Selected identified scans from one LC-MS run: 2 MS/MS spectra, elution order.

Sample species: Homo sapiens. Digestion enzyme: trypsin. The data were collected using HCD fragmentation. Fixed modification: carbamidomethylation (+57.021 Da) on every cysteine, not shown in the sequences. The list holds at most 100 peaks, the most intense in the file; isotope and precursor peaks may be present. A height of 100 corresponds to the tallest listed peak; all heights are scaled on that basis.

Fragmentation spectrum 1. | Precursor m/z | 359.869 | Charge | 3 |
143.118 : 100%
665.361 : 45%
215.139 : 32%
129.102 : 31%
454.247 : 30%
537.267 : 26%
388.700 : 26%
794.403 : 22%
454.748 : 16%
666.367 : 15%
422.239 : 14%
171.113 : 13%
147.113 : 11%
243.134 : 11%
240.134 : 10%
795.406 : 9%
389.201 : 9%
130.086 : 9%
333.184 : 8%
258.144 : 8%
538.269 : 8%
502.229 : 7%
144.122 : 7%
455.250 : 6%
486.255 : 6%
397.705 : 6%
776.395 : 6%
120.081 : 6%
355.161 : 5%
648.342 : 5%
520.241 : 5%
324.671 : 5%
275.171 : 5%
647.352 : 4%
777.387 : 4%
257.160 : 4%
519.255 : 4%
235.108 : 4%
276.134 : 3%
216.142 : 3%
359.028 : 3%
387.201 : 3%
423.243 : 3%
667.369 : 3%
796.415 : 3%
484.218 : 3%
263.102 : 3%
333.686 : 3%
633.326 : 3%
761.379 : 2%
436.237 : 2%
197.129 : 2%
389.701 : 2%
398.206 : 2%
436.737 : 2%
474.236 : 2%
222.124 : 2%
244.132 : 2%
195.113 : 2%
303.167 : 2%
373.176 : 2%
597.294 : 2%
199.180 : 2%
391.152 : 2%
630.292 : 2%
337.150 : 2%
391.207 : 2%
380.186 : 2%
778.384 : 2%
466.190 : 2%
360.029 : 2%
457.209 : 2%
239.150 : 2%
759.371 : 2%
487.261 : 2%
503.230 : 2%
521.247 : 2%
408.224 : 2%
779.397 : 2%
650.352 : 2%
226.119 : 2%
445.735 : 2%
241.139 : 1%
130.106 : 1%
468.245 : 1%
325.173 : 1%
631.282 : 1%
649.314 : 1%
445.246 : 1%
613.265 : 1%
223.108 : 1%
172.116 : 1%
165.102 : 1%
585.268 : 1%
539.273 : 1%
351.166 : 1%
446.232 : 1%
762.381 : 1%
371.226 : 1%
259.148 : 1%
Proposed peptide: GLLEKDFQK
Estimated confidence: 99%
Modifications: none | Calculated mass: 1076.5866 Da | Organism: Homo sapiens
Peak annotations: 120.081 imm F; 129.102 y1-H2O; 130.086 y1-NH3; 130.106 y1-H2O isotope; 143.118 a2; 144.122 a2 isotope; 147.113 y1; 171.113 b2; 172.116 b2 isotope; 215.139 internal LE-CO; 216.142 internal LE-CO isotope; 235.108 internal DF-CO; 243.134 internal LE; 257.160 y2-H2O; 258.144 y2-NH3; 259.148 y2-NH3 isotope; 263.102 internal DF; 275.171 y2; 276.134 internal FQ; 303.167 y7+++; 324.671 y5-NH3++; 325.173 y5-NH3++ isotope; 333.184 y5++; 333.686 y5++ isotope; 371.226 internal LEK; 388.700 y6-H2O++; 389.201 y6-H2O++ isotope; 389.701 y6-H2O++ 2nd isotope; 397.705 y6++; 398.206 y6++ isotope; 422.239 y3; 423.243 y3 isotope; 445.246 y7-H2O++; 445.735 y7-NH3++; 446.232 y7-NH3++ isotope; 454.247 y7++; 454.748 y7++ isotope; 455.250 y7++ 2nd isotope; 486.255 internal LEKD; 487.261 internal LEKD isotope; 519.255 y4-H2O; 520.241 y4-NH3; 521.247 y4-NH3 isotope; 537.267 y4; 538.269 y4 isotope; 539.273 y4 2nd isotope; 647.352 y5-H2O; 665.361 y5; 666.367 y5 isotope; 667.369 y5 2nd isotope; 776.395 y6-H2O; 794.403 y6; 795.406 y6 isotope; 796.415 y6 2nd isotope

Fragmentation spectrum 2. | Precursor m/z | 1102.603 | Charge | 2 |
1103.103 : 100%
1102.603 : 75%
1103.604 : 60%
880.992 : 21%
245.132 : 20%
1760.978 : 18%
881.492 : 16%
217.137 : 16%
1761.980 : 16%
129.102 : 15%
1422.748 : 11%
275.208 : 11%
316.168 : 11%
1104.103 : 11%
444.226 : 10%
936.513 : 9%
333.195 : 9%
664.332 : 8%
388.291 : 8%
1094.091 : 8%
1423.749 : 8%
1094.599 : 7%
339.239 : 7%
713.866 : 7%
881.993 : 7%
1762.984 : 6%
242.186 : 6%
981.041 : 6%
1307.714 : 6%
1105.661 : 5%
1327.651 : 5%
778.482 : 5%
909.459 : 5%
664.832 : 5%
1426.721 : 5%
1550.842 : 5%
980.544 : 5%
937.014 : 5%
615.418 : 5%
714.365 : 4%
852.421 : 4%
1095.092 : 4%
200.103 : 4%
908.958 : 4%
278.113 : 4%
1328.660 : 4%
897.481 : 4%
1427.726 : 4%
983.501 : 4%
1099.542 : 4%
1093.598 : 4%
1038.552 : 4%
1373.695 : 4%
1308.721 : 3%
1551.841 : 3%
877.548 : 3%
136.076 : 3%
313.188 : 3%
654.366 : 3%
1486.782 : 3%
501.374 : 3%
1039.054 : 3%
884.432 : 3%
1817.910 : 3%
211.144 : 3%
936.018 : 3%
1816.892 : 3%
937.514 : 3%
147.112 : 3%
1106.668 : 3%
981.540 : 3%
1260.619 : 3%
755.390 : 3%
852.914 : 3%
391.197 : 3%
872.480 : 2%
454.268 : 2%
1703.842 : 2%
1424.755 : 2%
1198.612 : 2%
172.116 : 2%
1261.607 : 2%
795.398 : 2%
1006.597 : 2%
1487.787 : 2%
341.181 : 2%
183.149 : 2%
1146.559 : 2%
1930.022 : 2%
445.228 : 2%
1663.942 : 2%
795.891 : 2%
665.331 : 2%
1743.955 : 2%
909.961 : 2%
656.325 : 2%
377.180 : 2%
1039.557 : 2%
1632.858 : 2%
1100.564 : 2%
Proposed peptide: MLAQPLKDSDVEVYNIIKK
Estimated confidence: 99%
Modifications: none | Calculated mass: 2203.1922 Da | Organism: Homo sapiens
Peak annotations: 129.102 y1-H2O; 136.076 imm Y; 147.112 y1; 183.149 internal PL-CO; 200.103 internal AQ; 211.144 internal PL; 217.137 a2; 242.186 internal LK; 245.132 b2; 275.208 y2; 278.113 internal YN; 313.188 internal LAQ; 316.168 b3; 339.239 internal PLK; 377.180 internal VYN; 388.291 y3; 391.197 internal YNI; 444.226 b4; 445.228 b4 isotope; 454.268 internal PLKD; 501.374 y4; 615.418 y5; 654.366 b6; 656.325 internal PLKDSD; 664.332 b12++; 664.832 b12++ isotope; 665.331 b12++ 2nd isotope; 713.866 b13++; 714.365 b13++ isotope; 778.482 y6; 795.398 b14++; 852.421 b15++; 872.480 y15-NH3++; 877.548 y7; 880.992 y15++; 881.492 y15++ isotope; 881.993 y15++ 2nd isotope; 897.481 b8; 908.958 b16++; 909.459 b16++ isotope; 909.961 b16++ 2nd isotope; 936.018 y16-H2O++; 936.513 y16-NH3++; 937.014 y16-NH3++ isotope; 937.514 y16-NH3++ 2nd isotope; 980.544 y17++; 981.041 y17++ isotope; 981.540 y17++ 2nd isotope; 1006.597 y8; 1093.598 parent-H2O++; 1094.091 parent-NH3++; 1094.599 parent-NH3++ isotope; 1095.092 parent-NH3++ 2nd isotope; 1099.542 b10; 1102.603 parent++; 1103.103 parent++ isotope; 1103.604 parent++ 2nd isotope; 1104.103 parent++ 3rd isotope; 1105.661 y9; 1106.668 y9 isotope; 1198.612 b11; 1307.714 y11; 1308.721 y11 isotope; 1327.651 b12; 1328.660 b12 isotope; 1422.748 y12; 1423.749 y12 isotope; 1424.755 y12 2nd isotope; 1426.721 b13; 1427.726 b13 isotope; 1550.842 y13; 1551.841 y13 isotope; 1663.942 y14; 1703.842 b15; 1743.955 y15-NH3; 1760.978 y15; 1761.980 y15 isotope; 1762.984 y15 2nd isotope